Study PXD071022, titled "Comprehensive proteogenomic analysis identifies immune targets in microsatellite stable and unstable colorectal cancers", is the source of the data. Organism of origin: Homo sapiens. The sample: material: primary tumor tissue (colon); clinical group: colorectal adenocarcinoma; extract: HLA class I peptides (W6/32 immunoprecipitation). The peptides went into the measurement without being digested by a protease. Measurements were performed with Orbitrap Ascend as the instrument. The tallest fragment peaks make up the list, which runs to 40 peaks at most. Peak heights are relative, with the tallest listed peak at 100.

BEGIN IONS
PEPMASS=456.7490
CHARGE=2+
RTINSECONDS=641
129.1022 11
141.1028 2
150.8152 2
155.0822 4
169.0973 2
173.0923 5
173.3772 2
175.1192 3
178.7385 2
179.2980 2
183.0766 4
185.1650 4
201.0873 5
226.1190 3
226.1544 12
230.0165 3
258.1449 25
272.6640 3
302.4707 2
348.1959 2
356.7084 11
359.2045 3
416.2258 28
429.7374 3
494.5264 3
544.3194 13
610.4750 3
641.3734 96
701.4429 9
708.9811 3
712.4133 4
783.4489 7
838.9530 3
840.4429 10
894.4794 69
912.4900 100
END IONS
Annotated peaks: a2 (173.09), y1 (175.12), b2-H2O (183.08), b2 (201.09), y5(2+) (272.66), y7-NH3(2+) (348.20), y7(2+) (356.71), y3 (359.20), y4 (416.23), y5 (544.32), y6 (641.37), y7 (712.41), y8 (783.45), prec (912.49)
Sequence: EAAPKGPSR [99%]
PTMs: none
Molecular formula: C38H65N13O13
Calculated monoisotopic mass: 911.4825 Da
Mass error: +1.1 ppm
Matched intensity: 61%
Taxon: Homo sapiens
Observed mass: 911.483 Da